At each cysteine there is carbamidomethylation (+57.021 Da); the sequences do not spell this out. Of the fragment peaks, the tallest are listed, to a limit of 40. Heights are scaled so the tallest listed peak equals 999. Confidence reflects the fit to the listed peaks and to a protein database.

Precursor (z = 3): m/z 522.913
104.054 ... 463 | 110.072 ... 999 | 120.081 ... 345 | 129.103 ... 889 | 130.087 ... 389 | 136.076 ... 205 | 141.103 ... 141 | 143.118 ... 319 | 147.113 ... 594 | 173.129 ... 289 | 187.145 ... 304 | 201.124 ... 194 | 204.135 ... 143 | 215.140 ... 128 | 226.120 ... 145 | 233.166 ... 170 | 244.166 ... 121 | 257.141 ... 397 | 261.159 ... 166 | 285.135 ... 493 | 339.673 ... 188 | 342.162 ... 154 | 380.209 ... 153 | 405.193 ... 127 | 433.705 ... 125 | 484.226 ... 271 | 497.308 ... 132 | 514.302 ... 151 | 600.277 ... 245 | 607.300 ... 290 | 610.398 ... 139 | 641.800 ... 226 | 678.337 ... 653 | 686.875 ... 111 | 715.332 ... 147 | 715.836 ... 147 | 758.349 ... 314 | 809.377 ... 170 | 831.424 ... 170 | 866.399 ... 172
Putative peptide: HFLSDTGMACRSGK [0.99]
Modified residues: only the fixed ones | Chemical formula: C64H103N21O21S2 | Monoisotopic mass: 1565.7079 Da | Cleavages seen: 9 of 13 | Protein match: 5'-nucleotidase domain-containing protein 1 (NT5DC1, Q5TFE4) | Organism: Homo sapiens | Neutral mass: 1565.717 Da | Stretches of unproven order: L3-D5, C10-S12
Fragment ions:
mz,ion
104.05,imm. M
110.07,imm. H
120.08,imm. F
129.10,y1-18
130.09,y1-17
147.11,y1
173.13,internal LS-28
201.12,internal LS
204.14,y2
233.17,internal FL-28
257.14,a2
261.16,internal FL
285.14,b2
339.67,y6(2+)
342.16,b6-18(2+)
380.21,b3-18
405.19,y7(2+)
433.71,y8(2+)
484.23,y9(2+)
600.28,b5
607.30,y5
641.80,y12(2+)
678.34,y6
715.33,y13(2+)
715.84,y13(2+) iso1
758.35,b7
809.38,y7
866.40,y8

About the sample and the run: The sample originates from Homo sapiens. The digesting enzyme was trypsin. The method of fragmentation was HCD.